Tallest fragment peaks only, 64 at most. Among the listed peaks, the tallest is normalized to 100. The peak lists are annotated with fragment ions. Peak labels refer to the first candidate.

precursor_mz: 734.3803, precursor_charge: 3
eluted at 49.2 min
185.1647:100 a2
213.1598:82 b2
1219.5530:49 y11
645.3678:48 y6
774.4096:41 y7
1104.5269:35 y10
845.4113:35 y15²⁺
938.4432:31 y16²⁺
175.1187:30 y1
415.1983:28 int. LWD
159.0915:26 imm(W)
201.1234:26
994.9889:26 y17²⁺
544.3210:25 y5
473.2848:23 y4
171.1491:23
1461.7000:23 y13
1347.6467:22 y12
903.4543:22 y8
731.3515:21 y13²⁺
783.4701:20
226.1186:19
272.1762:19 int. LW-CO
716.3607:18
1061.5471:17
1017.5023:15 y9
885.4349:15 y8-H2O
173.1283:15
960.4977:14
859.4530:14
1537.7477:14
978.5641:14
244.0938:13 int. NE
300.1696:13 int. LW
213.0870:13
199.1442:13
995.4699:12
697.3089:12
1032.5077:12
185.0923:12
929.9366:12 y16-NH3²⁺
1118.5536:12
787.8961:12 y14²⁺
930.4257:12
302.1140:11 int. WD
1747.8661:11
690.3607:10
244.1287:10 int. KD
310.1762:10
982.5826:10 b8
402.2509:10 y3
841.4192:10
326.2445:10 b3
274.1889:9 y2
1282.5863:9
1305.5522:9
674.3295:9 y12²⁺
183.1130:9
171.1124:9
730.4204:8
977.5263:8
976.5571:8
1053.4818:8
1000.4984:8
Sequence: LVLWDINKDSNEETAAQVR
Chance of being right: 99%
Mods: none
Chemical formula: C95H153N27O33
Calculated mass: 2200.1124 Da
Explained intensity: 67%
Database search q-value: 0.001
Measured neutral mass: 2200.119 Da
Stretches of unproven order: L1-V2

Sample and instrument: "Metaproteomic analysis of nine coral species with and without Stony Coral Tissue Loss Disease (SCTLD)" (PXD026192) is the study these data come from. Sample conditions: organism: Pseudodiploria clivosa; material: coral nubbin (tissue with skeleton). The proteins had been digested by trypsin. Source instrument: Orbitrap Fusion Lumos.